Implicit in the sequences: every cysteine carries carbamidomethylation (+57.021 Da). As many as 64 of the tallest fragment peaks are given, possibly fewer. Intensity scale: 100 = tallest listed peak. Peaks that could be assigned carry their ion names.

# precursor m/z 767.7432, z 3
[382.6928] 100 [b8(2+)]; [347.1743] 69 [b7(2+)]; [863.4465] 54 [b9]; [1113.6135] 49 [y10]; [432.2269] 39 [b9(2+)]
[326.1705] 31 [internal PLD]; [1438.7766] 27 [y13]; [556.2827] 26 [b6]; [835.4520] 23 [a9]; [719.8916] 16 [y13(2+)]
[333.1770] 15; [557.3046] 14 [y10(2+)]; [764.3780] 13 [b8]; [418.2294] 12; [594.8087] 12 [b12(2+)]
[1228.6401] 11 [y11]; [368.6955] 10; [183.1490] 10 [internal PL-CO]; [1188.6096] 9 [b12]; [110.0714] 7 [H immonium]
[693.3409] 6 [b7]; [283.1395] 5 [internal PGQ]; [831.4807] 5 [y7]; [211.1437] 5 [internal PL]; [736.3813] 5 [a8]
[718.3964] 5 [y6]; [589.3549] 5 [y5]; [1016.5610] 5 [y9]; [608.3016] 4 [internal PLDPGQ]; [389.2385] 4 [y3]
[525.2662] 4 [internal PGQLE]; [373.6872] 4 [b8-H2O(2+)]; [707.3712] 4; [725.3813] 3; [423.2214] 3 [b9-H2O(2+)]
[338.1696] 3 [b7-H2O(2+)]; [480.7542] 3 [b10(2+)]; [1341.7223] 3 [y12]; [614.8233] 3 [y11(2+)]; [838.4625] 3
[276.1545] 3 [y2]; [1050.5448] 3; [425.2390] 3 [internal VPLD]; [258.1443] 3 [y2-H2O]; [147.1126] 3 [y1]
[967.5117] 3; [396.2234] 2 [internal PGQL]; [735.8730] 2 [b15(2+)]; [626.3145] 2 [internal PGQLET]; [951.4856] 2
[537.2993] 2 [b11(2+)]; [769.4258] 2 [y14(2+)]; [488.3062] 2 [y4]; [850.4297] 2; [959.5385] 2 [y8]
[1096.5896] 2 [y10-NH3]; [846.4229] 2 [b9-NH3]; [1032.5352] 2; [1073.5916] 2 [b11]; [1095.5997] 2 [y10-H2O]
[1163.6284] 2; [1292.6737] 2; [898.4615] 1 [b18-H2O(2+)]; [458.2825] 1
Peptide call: RAVGGDHAVPLDPGQLETVLEK (confidence 99%)
Modifications: none
Chemical formula: C100H165N29O33
Monoisotopic mass: 2300.2125 Da
Precursor error: -2.0 ppm
Bond coverage: 16 of 21
Protein match: Sorting nexin-11 (SNX11, Q9Y5W9)
Species: Homo sapiens
Precursor neutral mass: 2300.208 Da
Stretches of unproven order: R1-D6

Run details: Origin (species): Homo sapiens. The proteins underwent trypsin digestion. Fragmented by HCD.